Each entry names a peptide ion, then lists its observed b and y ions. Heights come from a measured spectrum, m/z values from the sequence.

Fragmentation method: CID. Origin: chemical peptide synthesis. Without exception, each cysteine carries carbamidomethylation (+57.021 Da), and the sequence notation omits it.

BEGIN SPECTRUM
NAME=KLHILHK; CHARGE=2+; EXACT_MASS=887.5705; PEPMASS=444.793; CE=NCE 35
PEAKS
147.113 , 15 = y1
242.186 , 20 = b2
255.674 , 1 = y4^2+
284.172 , 13 = y2
303.210 , 1 = b5^2+
324.203 , 16 = y5^2+
371.740 , 47 = b6^2+
379.245 , 28 = b3
380.745 , 52 = y6^2+
397.256 , 20 = y3
492.329 , 27 = b4
510.340 , 25 = y4
605.413 , 26 = b5
647.399 , 72 = y5
742.472 , 96 = b6
760.483 , 100 = y6
END SPECTRUM

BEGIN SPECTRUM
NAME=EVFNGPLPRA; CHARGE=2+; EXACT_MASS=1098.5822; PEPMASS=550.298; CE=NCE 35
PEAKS
229.118 , 8 = b2
246.156 , 4 = y2
277.176 , 1 = y5^2+
305.687 , 1 = y6^2+
343.209 , 100 = y3
362.709 , 3 = y7^2+
376.187 , 2 = b3
436.243 , 12 = y8^2+
456.293 , 5 = y4
485.777 , 2 = y9^2+
490.230 , 6 = b4
505.775 , 13 = b9^2+
553.346 , 1 = y5
610.367 , 31 = y6
644.304 , 1 = b6
724.410 , 15 = y7
757.388 , 11 = b7
854.441 , 3 = b8
871.478 , 19 = y8
970.547 , 1 = y9
1010.542 , 1 = b9
END SPECTRUM

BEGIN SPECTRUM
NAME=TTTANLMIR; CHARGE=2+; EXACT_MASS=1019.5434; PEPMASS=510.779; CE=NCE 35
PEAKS
175.119 , 18 = y1
203.103 , 24 = b2
266.667 , 1 = y4^2+
288.203 , 15 = y2
304.150 , 6 = b3
323.689 , 1 = y5^2+
359.207 , 3 = y6^2+
375.187 , 5 = b4
409.731 , 20 = y7^2+
419.243 , 23 = y3
460.255 , 9 = y8^2+
489.230 , 13 = b5
532.328 , 11 = y4
602.314 , 5 = b6
646.370 , 29 = y5
717.408 , 21 = y6
733.355 , 7 = b7
818.455 , 100 = y7
846.439 , 8 = b8
919.503 , 1 = y8
END SPECTRUM

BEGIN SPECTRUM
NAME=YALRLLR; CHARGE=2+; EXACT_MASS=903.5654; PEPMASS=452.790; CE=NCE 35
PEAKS
175.119 , 59 = y1
235.108 , 31 = b2
252.650 , 1 = b4^2+
279.198 , 4 = y4^2+
288.203 , 11 = y2
309.192 , 1 = b5^2+
335.740 , 13 = y5^2+
348.192 , 3 = b3
371.258 , 15 = y6^2+
401.287 , 34 = y3
504.293 , 20 = b4
557.388 , 3 = y4
617.377 , 18 = b5
670.472 , 4 = y5
730.461 , 100 = b6
741.509 , 1 = y6
END SPECTRUM

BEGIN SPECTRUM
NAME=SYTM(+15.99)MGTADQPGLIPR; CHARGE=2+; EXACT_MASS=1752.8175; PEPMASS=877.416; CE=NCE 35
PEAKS
251.103 , 1 = b2
272.172 , 34 = y2
352.150 , 1 = b3
385.256 , 36 = y3
448.253 , 1 = y8^2+
483.772 , 1 = y9^2+
498.340 , 3 = y4
499.186 , 2 = b4
534.296 , 1 = y10^2+
555.361 , 5 = y5
628.327 , 2 = y12^2+
630.226 , 7 = b5
652.414 , 100 = y6
687.248 , 53 = b6
701.844 , 6 = y13^2+
752.368 , 24 = y14^2+
780.473 , 29 = y7
788.295 , 30 = b7
859.332 , 62 = b8
895.500 , 30 = y8
966.537 , 25 = y9
974.359 , 15 = b9
1067.584 , 15 = y10
1102.418 , 39 = b10
1124.606 , 26 = y11
1199.471 , 2 = b11
1255.646 , 10 = y12
1256.492 , 6 = b12
1369.576 , 32 = b13
1402.682 , 1 = y13
1482.660 , 62 = b14
1503.729 , 1 = y14
1579.713 , 2 = b15
END SPECTRUM

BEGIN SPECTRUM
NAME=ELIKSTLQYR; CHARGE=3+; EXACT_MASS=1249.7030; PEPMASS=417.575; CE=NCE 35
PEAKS
175.119 , 2 = y1
233.624 , 15 = y3^2+
243.134 , 1 = b2
286.176 , 1 = b5^2+
290.166 , 14 = y4^2+
336.700 , 4 = b6^2+
338.182 , 40 = y2
340.690 , 1 = y5^2+
356.218 , 1 = b3
384.206 , 54 = y6^2+
393.242 , 2 = b7^2+
448.253 , 65 = y7^2+
466.241 , 100 = y3
484.313 , 1 = b4
504.795 , 15 = y8^2+
561.338 , 1 = y9^2+
579.325 , 17 = y4
672.393 , 1 = b6
680.373 , 1 = y5
767.405 , 10 = y6
785.477 , 1 = b7
895.500 , 1 = y7
913.535 , 1 = b8
END SPECTRUM

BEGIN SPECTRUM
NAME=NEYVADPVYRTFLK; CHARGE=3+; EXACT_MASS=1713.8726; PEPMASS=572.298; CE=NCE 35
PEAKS
204.136 , 1 = y3^2+
244.093 , 9 = b2
260.197 , 1 = y2
407.156 , 11 = b3
407.265 , 11 = y3
414.242 , 1 = y6^2+
463.777 , 1 = y7^2+
506.225 , 5 = b4
508.313 , 1 = y4
512.303 , 10 = y8^2+
577.262 , 1 = b5
604.291 , 1 = b10^2+
605.335 , 31 = y10^2+
654.815 , 35 = b11^2+
654.869 , 35 = y11^2+
692.289 , 2 = b6
728.349 , 1 = b12^2+
736.401 , 100 = y12^2+
789.341 , 1 = b7
800.922 , 1 = y13^2+
827.477 , 1 = y6
888.410 , 1 = b8
926.546 , 1 = y7
1023.599 , 1 = y8
1207.574 , 1 = b10
1209.663 , 1 = y10
END SPECTRUM

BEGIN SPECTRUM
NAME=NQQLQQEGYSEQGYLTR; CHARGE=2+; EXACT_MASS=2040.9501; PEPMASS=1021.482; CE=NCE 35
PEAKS
371.167 , 14 = b3
389.251 , 24 = y3
484.251 , 20 = b4
552.314 , 9 = y4
587.280 , 1 = y10^2+
609.336 , 48 = y5
612.310 , 12 = b5
715.831 , 1 = y12^2+
737.394 , 41 = y6
740.369 , 13 = b6
779.860 , 3 = y13^2+
836.402 , 3 = y14^2+
866.437 , 29 = y7
869.411 , 27 = b7
900.432 , 35 = y15^2+
926.433 , 7 = b8
953.469 , 100 = y8
964.461 , 15 = y16^2+
1089.496 , 27 = b9
1116.532 , 23 = y9
1173.553 , 97 = y10
1176.528 , 10 = b10
1302.596 , 54 = y11
1305.571 , 12 = b11
1430.655 , 53 = y12
1433.629 , 16 = b12
1490.651 , 4 = b13
1558.713 , 37 = y13
1653.714 , 17 = b14
1671.797 , 21 = y14
1766.798 , 8 = b15
1799.856 , 5 = y15
1867.846 , 5 = b16
END SPECTRUM